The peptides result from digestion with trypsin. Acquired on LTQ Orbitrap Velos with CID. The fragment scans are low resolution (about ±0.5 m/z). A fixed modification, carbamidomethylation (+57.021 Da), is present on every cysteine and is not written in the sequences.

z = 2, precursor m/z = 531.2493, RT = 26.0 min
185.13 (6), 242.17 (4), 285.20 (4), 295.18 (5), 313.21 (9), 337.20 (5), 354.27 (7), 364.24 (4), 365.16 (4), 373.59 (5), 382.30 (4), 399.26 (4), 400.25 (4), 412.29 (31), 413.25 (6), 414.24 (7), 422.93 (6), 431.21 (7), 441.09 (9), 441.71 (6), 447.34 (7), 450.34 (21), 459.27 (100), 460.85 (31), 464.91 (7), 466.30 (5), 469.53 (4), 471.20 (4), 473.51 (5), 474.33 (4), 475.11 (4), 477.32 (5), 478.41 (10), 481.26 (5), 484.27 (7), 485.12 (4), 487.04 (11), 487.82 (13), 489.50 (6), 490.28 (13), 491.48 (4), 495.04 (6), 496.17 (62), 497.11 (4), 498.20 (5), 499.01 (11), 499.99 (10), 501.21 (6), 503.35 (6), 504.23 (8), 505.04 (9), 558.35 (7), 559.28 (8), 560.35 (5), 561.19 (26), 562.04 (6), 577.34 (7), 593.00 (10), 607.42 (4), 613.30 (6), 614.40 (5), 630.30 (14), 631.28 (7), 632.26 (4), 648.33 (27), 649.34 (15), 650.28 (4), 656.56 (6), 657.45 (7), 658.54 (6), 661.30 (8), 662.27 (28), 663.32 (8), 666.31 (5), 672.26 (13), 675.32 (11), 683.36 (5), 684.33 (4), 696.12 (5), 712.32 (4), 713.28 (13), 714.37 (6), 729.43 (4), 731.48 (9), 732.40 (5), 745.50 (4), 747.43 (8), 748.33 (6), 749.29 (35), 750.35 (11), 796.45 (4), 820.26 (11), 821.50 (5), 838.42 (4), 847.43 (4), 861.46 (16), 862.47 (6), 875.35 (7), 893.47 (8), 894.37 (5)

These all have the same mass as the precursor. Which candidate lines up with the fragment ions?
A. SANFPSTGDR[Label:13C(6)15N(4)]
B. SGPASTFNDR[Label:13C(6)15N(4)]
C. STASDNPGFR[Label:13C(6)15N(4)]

SGPASTFNDR[Label:13C(6)15N(4)], labeled B. Matched b and y ion counts: 2 for A, 13 for B and 2 for C.

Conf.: secure, 99%
Marked peaks: y1 (185.13), b3 (242.17), a4 (285.20), b4-H2O (295.18), b4 (313.21), y3 (414.24), y8-H2O++ (450.34), y8++ (459.27), y9++ (487.82), y4 (561.19), y4 isotope (562.04), b7-H2O (630.30), b7-H2O isotope (631.28), b7 (648.33), y5 (662.27), y5 isotope (663.32), y6 (749.29), y6 isotope (750.35), y7 (820.26)